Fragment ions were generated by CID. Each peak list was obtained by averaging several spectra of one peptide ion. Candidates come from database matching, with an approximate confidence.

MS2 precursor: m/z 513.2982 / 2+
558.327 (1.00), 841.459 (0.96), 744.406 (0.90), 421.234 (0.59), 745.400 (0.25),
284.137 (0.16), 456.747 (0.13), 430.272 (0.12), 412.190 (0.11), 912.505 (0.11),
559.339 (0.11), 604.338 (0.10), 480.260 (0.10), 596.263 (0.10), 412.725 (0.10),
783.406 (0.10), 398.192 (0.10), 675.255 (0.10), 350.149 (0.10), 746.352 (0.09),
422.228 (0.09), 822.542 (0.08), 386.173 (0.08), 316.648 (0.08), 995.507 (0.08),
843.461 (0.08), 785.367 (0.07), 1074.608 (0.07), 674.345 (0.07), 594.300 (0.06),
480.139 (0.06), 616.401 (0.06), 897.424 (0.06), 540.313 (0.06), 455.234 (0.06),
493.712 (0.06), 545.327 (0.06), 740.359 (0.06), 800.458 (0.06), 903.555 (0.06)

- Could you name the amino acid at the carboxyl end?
  Arginine [R].

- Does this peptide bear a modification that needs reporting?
  No, nothing to report.

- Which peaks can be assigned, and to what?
  int. PW = 284.137; int. WQA = 386.173; int. PWQ = 412.190; y7-NH3++ = 412.725; y7++ = 421.234; y4 = 430.272; y8++ = 456.747; y5 = 558.327; y5 isotope = 559.339; y6 = 744.406; y6 isotope = 745.400; y7 = 841.459; y8 = 912.505

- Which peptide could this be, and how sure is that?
  IAPWQAALR
Confidence: high
Other contenders: n/a

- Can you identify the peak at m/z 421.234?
  m/z 421.234: y7++, the last 7 residues (PWQAALR), charge 2+.

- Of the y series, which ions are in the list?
  y4, y5, y6, y7 and y8.